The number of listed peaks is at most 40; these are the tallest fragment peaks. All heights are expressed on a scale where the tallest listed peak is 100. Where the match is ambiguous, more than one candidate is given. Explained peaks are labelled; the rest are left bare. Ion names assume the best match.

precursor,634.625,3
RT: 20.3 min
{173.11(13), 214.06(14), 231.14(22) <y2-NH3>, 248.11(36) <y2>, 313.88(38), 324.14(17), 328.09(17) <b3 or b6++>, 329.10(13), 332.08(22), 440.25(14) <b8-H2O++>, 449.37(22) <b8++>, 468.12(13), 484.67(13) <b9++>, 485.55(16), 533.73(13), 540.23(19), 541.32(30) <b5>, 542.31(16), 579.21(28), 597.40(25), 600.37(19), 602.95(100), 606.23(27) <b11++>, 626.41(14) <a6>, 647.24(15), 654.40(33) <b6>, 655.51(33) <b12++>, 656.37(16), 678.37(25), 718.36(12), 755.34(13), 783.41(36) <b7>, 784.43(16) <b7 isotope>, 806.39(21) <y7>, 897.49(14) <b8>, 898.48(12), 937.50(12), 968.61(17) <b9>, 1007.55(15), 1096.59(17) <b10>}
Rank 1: NGRVNIENAQNVDTEND
Confidence: 99%
Formula: C74H120N26O33; Share of listed intensity explained: 44%; Backbone bonds with an ion: 9 of 16; Species: Ruminiclostridium cellulolyticum; Specificity: one end was not made by the enzyme; Order taken from the database: N1-N5, D13-E15, N16-D17

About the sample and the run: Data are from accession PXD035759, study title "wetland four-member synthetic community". Sample details: organism: Ruminiclostridium cellulolyticum + Desulfovibrio vulgaris + Methanospirillum hungatei + Methanosaeta concilii; strain: H10 + Hildenborough + JF-1 + GP6; material: cells (quad-culture cell pellet); medium: modified VM medium with 10 g/L cellulose. Digestion was done with trypsin. For these measurements the instrument was LTQ Orbitrap Elite and fragmentation was done by HCD. Fragment masses are of low resolution, good to about 0.5 m/z.